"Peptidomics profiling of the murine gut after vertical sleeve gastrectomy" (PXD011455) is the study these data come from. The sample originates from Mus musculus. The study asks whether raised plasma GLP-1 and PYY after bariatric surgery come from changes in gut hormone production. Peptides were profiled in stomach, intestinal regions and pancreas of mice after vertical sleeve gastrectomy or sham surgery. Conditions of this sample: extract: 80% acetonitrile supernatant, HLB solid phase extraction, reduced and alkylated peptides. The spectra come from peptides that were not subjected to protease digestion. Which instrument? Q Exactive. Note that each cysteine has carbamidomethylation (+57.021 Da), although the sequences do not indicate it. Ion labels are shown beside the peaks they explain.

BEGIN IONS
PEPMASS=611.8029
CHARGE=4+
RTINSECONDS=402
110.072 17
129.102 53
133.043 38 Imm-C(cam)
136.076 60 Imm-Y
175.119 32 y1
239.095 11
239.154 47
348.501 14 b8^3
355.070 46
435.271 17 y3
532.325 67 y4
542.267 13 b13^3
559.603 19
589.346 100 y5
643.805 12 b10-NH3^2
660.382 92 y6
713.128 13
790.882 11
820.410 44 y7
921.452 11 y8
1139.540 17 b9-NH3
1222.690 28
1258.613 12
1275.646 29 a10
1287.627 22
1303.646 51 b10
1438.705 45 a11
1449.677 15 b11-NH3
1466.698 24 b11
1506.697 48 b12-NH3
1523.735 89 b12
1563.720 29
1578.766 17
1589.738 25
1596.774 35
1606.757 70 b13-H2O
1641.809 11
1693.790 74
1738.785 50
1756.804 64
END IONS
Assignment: NRRCNRGELFYGTCAGPFLR
Probability: 99%
Chemical formula: C104H162N36O29S2
Calculated monoisotopic mass: 2443.1750 Da
Explained intensity: 60%
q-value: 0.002
Neutral mass: 2443.182 Da
Order not shown by the fragments: N1-E8, L9-F10, F18-L19